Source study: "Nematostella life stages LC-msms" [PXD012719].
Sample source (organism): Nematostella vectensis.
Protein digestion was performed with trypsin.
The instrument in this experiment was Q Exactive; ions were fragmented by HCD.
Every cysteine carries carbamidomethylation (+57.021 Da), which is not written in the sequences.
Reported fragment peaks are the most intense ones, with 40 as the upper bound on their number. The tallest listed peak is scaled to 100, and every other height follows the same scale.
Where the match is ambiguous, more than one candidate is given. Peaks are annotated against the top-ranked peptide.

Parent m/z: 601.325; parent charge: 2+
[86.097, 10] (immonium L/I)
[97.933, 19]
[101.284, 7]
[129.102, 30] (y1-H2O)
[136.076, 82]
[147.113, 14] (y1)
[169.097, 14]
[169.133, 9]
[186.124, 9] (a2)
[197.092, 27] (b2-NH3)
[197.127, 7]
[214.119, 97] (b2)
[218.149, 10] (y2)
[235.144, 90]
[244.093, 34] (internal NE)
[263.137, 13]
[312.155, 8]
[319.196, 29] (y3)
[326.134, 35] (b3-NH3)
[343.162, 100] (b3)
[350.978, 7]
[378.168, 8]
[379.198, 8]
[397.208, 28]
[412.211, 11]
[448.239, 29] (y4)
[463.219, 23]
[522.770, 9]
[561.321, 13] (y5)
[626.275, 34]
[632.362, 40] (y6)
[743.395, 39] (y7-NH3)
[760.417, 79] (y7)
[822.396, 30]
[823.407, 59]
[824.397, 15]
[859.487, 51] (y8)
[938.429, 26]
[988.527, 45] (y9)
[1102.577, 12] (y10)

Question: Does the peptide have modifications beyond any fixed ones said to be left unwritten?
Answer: Modifications to report: none.

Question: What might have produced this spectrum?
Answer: VNEVQAIETAK (prob. 0.99)

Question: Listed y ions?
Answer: y1, y2, y3, y4, y5, y6, y7, y8, y9 and y10.

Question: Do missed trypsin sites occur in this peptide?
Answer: Missed sites: 0.

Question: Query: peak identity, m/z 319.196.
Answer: m/z: 319.196 | Ion: y3 | Description: the last 3 residues (TAK), charge 1+